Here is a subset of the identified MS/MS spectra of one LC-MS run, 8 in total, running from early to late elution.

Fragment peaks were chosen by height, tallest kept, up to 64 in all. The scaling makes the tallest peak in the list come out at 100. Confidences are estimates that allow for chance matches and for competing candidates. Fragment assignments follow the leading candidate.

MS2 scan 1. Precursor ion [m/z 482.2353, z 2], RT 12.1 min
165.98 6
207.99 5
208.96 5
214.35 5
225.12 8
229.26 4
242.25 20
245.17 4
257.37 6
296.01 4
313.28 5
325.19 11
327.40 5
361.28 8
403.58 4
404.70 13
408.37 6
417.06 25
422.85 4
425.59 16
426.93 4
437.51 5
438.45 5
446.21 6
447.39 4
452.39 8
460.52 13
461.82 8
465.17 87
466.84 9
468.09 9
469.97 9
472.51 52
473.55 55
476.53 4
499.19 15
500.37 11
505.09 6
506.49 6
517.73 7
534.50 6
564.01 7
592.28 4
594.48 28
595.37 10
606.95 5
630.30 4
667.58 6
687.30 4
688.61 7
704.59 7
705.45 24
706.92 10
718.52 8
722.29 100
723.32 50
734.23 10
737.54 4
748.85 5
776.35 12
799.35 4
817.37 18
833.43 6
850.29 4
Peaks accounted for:
m/z 722.29: y(6)
m/z 465.17: y(4)
m/z 473.55: prec-18^2+
m/z 723.32: y(6) isotope
m/z 594.48: y(5)
m/z 242.25: b(2)
m/z 817.37: b(7)
m/z 499.19: b(4)
m/z 595.37: y(5) isotope
m/z 225.12: b(2)-17
m/z 833.43: y(7)-17
m/z 850.29: y(7)
m/z 799.35: b(7)-18
Peptide matches:
#1 IQQESGC[+71.0371]K (0.90)
Neutral mass: 962.456 Da

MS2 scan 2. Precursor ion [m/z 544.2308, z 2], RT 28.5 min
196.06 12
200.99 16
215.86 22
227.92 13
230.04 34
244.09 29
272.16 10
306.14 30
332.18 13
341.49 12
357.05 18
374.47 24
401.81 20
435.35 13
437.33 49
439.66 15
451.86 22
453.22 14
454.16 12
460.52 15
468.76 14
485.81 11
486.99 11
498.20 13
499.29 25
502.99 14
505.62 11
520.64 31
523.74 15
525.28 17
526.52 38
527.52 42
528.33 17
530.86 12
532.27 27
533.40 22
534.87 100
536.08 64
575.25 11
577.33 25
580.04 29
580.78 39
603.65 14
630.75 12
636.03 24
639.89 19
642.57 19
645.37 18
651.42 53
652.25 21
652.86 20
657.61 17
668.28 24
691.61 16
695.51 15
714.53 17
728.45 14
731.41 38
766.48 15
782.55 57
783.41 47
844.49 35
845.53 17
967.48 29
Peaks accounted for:
m/z 534.87: prec-18^2+
m/z 782.55: y(6)
m/z 651.42: y(5)
m/z 437.33: b(3)
m/z 306.14: b(2)
m/z 652.25: y(5) isotope
Peptide matches:
#1 C[+71.0371]MMAQYNR (0.90)
Neutral mass: 1086.447 Da

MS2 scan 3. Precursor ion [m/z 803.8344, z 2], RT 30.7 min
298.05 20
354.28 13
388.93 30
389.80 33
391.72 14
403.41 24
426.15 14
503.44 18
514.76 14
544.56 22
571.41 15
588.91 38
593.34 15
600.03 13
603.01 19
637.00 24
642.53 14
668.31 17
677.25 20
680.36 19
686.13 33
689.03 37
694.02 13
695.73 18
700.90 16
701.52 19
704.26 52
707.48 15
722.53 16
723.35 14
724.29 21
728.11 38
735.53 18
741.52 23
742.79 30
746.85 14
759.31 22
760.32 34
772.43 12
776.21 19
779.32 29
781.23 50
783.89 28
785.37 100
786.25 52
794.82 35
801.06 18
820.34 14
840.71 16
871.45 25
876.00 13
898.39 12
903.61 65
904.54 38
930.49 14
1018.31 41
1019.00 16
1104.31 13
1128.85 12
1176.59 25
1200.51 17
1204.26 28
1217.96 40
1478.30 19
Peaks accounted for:
m/z 903.61: y(8)
m/z 704.26: b(7)
m/z 1018.31: y(9)
m/z 588.91: b(6)
m/z 904.54: y(8) isotope
m/z 794.82: prec-18^2+
m/z 389.80: y(4)
m/z 686.13: b(7)-18
m/z 1204.26: y(11)
m/z 677.25: y(6)
m/z 695.73: y(13)^2+
m/z 801.06: b(8)
m/z 1104.31: b(10)
Peptide matches:
#1 TDGEGEDPEC[+71.0371]LGEGK (0.90)
Neutral mass: 1605.654 Da

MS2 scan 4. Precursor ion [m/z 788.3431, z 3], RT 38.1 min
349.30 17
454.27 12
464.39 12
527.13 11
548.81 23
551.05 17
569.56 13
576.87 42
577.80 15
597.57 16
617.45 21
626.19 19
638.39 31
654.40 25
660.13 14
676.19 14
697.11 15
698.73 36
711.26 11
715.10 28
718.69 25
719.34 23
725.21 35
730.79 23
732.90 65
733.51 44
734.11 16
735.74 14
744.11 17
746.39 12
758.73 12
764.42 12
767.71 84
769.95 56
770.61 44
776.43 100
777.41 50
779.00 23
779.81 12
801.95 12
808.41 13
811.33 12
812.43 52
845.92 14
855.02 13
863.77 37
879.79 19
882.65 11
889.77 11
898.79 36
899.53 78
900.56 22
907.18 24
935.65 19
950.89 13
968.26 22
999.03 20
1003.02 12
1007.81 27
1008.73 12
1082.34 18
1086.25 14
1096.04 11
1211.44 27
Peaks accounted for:
m/z 776.43: b(15)^2+
m/z 899.53: y(8) or y(17)^2+
m/z 732.90: b(14)^2+
m/z 812.43: y(7)
m/z 576.87: y(11)^2+
m/z 863.77: b(17)^2+
m/z 698.73: y(13)^2+
m/z 725.21: y(6)
m/z 638.39: y(5)
m/z 1211.44: b(11)
m/z 907.18: b(18)^2+
m/z 349.30: y(2)
m/z 597.57: b(11)-18^2+
m/z 1086.25: b(21)-18^2+
m/z 950.89: b(19)^2+
m/z 464.39: y(3)
Peptide matches:
#1 DLLHSEGSENEGPVSSSSSDC[+71.0371]R (0.90)
Neutral mass: 2362.007 Da

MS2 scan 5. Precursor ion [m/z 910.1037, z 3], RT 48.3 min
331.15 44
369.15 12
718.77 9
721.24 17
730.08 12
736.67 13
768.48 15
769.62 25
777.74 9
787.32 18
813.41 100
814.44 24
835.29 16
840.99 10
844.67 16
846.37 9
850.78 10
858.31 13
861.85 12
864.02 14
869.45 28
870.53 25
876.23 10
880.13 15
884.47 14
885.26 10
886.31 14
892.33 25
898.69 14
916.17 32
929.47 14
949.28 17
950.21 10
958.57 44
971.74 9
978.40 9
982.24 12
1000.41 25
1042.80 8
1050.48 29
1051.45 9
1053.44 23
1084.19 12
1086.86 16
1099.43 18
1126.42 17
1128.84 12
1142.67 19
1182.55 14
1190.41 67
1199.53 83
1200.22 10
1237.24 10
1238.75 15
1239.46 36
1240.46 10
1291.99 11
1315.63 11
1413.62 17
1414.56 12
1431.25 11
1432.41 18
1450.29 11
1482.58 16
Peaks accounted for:
m/z 813.41: y(8)
m/z 1199.53: b(24)^2+
m/z 1190.41: b(24)-18^2+
m/z 331.15: y(3)
m/z 958.57: b(19)^2+
m/z 1239.46: b(12)
m/z 916.17: b(9)
m/z 814.44: y(8) isotope
m/z 1099.43: b(22)^2+
m/z 787.32: b(8)
m/z 1413.62: b(13)
m/z 1126.42: b(11)
m/z 1482.58: b(14)-18
m/z 884.47: y(9)
m/z 858.31: b(17)^2+ or y(17)^2+
m/z 1128.84: y(22)^2+
m/z 1414.56: b(13) isotope
m/z 1315.63: y(14)
m/z 1240.46: b(12) isotope
m/z 971.74: y(19)^2+
Peptide matches:
#1 QGAESDQAEPIIC[+71.0371]SSGAEAPANSLPSK (0.90)
Neutral mass: 2727.289 Da

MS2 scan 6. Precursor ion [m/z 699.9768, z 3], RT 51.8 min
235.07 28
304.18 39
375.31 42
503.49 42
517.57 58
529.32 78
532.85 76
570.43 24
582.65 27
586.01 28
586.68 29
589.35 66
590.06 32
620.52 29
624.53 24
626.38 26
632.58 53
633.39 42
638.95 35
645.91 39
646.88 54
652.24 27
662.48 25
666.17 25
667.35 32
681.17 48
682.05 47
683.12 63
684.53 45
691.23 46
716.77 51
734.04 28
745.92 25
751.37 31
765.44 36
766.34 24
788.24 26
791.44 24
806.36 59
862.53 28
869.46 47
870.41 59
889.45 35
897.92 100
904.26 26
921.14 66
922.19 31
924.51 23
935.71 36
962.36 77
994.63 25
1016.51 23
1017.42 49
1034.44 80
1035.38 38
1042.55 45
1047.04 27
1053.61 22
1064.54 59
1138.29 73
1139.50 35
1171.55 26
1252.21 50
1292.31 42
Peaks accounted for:
m/z 897.92: b(15)^2+
m/z 1034.44: b(9)
m/z 962.36: b(16)^2+
m/z 532.85: y(8)^2+
m/z 589.35: y(9)^2+
m/z 806.36: y(6)
m/z 1064.54: y(8)
m/z 517.57: b(9)^2+
m/z 646.88: b(11)^2+
m/z 503.49: y(4)
m/z 375.31: y(3)
m/z 645.91: y(10)^2+
m/z 304.18: y(2)
m/z 1035.38: b(9) isotope
m/z 862.53: b(14)^2+
m/z 734.04: b(12)^2+
m/z 582.65: b(10)^2+
m/z 788.24: y(6)-18
m/z 666.17: a(6)
m/z 924.51: y(15)^2+
m/z 1016.51: b(9)-18
Peptide matches:
#1 YSEEANNLIEEC[+71.0371]EQAER (0.90)
Neutral mass: 2096.909 Da

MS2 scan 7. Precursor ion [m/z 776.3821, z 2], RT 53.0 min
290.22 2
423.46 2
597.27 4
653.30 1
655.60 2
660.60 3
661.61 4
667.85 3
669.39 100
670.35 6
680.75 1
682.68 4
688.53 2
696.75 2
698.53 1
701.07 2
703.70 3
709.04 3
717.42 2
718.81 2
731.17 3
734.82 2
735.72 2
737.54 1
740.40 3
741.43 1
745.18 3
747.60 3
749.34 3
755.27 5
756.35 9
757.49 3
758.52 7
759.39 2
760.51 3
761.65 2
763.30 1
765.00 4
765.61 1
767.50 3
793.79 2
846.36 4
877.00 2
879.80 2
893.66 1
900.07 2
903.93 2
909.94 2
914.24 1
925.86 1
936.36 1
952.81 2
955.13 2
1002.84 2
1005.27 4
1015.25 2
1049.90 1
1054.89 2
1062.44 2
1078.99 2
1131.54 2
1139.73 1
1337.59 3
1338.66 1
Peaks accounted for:
m/z 669.39: y(11)^2+
m/z 597.27: y(4)
m/z 740.40: b(7)-17
m/z 1337.59: y(11)
m/z 767.50: prec-18^2+
m/z 741.43: b(7)-17 isotope
m/z 1338.66: y(11) isotope
Peptide matches:
#1 TIPTDDNVVC[+71.0371]FTR (0.90)
Neutral mass: 1550.750 Da

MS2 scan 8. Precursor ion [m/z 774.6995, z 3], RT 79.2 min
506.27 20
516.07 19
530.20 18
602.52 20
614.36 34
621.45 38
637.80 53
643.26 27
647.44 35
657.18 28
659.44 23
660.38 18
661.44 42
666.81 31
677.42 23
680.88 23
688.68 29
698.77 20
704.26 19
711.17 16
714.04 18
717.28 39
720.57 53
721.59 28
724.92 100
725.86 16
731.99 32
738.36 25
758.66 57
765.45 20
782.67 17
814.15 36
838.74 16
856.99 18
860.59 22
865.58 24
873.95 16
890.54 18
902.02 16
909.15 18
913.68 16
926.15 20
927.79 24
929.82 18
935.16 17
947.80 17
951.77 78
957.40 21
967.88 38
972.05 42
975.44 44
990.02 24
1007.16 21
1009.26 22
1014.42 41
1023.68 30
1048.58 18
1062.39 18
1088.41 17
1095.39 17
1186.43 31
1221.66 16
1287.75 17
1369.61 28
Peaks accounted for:
m/z 758.66: b(14)^2+
m/z 637.80: b(12)^2+
m/z 967.88: b(18)^2+
m/z 647.44: b(6)
m/z 666.81: y(12)^2+
m/z 1369.61: b(13)-18
m/z 677.42: y(6)
m/z 1048.58: y(9)
m/z 1088.41: b(20)^2+
m/z 838.74: y(15)^2+
m/z 873.95: y(16)^2+
Peptide matches:
#1 MAEDEAETIGNLIEEC[+71.0371]GGLEK (0.90)
Neutral mass: 2321.077 Da

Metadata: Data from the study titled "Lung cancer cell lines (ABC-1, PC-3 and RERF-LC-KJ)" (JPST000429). Organism of origin: Homo sapiens. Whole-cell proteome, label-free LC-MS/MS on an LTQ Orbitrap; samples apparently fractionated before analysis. Experimental condition: strain: ABC-1; material: cells; health: lung adenocarcinoma. The digest was prepared with trypsin. The peptide ions were fragmented by CID; the mass spectrometer was LTQ Orbitrap. Fragment tolerance: 0.5 m/z.